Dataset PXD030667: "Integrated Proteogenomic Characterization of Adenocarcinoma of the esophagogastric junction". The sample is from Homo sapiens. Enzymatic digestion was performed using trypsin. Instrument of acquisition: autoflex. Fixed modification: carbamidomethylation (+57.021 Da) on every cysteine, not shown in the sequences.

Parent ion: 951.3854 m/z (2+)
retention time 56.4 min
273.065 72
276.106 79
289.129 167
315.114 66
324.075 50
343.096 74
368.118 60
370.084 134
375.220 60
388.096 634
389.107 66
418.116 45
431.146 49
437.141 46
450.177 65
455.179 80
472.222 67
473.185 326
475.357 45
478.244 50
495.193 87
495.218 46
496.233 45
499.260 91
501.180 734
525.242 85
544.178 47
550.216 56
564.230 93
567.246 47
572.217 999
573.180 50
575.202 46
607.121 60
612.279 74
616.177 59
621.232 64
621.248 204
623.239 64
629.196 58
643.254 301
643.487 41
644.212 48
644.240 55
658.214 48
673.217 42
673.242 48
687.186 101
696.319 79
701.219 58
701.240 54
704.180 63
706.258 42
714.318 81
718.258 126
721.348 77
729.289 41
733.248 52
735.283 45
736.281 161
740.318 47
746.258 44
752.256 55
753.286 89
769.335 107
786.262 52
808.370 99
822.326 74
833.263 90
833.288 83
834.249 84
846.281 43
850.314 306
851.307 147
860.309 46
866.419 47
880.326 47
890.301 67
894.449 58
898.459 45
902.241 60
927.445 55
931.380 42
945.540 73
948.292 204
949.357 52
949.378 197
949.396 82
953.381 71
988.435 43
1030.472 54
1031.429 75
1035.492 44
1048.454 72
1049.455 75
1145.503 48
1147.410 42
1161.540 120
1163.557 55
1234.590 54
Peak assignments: 833.263 is y7; 948.292 is y8; 388.096 is b3; 501.180 is b4; 572.217 is b5; 643.254 is b6; 289.129 is y2-18; 621.248 is y6-98; 735.283 is y7-98; 850.314 is y8-98; 949.378 is y9-98; 1048.454 is y10-98; 1161.540 is y11-98; 370.084 is b3-18; 473.185 is a4; 1049.455 is y10-98 13C
Leading candidate: [Acetyl]-DDDIAALVVDNGS[Phospho]GMCK - 99%
Mods: acetylation on the N-terminus and phosphorylation on S13; Monoisotopic mass: 1900.7584 Da; Cleavages seen: 6 of 16; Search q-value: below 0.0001; Precursor neutral mass: 1900.756 Da; Stretches of unproven order: D1-D3, L7-V9, N11-K17